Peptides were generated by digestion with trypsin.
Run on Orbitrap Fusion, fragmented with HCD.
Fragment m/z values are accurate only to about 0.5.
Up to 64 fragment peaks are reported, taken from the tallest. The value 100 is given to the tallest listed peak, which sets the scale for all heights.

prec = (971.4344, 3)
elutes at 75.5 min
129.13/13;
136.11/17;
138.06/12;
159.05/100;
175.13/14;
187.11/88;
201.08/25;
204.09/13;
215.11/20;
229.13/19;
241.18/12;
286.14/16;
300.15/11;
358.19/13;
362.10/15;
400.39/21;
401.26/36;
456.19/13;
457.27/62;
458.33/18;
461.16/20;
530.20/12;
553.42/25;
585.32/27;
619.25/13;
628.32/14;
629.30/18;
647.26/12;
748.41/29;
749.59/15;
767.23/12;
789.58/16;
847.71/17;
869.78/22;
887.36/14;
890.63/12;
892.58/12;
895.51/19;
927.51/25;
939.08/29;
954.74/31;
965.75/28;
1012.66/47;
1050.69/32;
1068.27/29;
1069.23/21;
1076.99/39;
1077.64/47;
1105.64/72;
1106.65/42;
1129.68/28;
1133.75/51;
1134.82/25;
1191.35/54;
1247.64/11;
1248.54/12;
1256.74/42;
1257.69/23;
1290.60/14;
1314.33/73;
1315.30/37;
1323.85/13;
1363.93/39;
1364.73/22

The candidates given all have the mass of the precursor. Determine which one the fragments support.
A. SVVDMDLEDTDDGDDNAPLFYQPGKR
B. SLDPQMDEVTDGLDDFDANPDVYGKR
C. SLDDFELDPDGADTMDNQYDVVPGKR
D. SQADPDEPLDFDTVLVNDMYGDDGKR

A (SVVDMDLEDTDDGDDNAPLFYQPGKR). Looking at matched b and y ions, we get 22 for A, 3 for B, 5 for C and 4 for D.

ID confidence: 0.99
Peak identities: 136.11 imm(Y); 159.05 a2+; 175.13 y1+; 187.11 b2+; 229.13 y4++; 286.14 b3+; 401.26 b4+; 457.27 y4+; 458.33 y4+ isotope; 553.42 y9++ or b10++; 585.32 y5+; 619.25 a6+; 629.30 b6-H2O+; 647.26 b6+; 748.41 y6+; 749.59 y6+ isotope; 789.58 y14++; 895.51 y7+; 954.74 y17++; 965.75 parent-H2O+++; 1012.66 y18++; 1076.99 y19++; 1105.64 y9+; 1106.65 y9+ isotope; 1133.75 y20++; 1191.35 y21++; 1247.64 y22-H2O++; 1256.74 y22++; 1290.60 y11+; 1314.33 y23++; 1363.93 y24++